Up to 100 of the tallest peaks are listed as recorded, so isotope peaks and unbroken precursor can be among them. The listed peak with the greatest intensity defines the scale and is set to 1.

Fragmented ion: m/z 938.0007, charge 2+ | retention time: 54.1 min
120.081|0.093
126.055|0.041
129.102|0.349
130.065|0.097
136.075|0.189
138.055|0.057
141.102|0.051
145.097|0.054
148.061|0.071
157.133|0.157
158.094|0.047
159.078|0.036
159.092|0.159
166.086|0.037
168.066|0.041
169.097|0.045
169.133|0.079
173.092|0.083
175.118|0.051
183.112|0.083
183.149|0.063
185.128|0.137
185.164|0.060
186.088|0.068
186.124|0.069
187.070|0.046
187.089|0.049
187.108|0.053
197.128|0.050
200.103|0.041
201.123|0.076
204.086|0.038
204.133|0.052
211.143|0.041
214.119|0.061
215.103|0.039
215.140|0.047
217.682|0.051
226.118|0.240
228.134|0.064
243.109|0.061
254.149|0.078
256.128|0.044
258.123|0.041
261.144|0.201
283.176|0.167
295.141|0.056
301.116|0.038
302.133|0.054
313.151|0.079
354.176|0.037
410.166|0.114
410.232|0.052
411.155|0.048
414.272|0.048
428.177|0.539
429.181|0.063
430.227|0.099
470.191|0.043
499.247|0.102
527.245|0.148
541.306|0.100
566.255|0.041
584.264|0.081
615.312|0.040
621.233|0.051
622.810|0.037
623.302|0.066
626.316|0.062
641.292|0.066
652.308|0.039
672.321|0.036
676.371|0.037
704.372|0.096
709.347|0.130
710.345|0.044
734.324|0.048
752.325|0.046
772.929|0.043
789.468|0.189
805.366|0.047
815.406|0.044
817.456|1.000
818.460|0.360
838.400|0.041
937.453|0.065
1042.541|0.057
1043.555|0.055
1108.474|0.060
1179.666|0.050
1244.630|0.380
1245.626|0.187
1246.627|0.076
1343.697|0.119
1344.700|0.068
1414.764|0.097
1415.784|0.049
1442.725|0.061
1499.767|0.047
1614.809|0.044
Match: ALAERYLPQSDVVTAIE (almost certain)
Modified residues: none
Share of listed intensity explained: 45%
Cleavages seen: 8 of 16
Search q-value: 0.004
Stretches of unproven order: A1-L2, A3-R5, P8-D11, V13-A15
Peak annotations:
136.075: immonium Y
148.061: y1
157.133: a2
185.128: b2
261.144: y2
295.141: int(PQS-H2O)
302.133: int(SDV)
313.151: int(PQS)
428.177: int(PQSD)
429.181: int(PQSD)+i
527.245: int(PQSDV)
541.306: b5
622.810: b11^2
626.316: int(PQSDVV)
704.372: b6
815.406: y8-H2O
817.456: b7
818.460: b7+i
1244.630: b11
1245.626: b11+i
1246.627: b11+2i
1343.697: b12
1344.700: b12+i

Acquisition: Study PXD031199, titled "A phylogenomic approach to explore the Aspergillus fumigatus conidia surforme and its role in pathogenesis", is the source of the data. Recorded for this sample: material: conidial surface peptides (trypsin shaving); medium: potato dextrose agar. Digested with trypsin. Spectra from Q Exactive HF.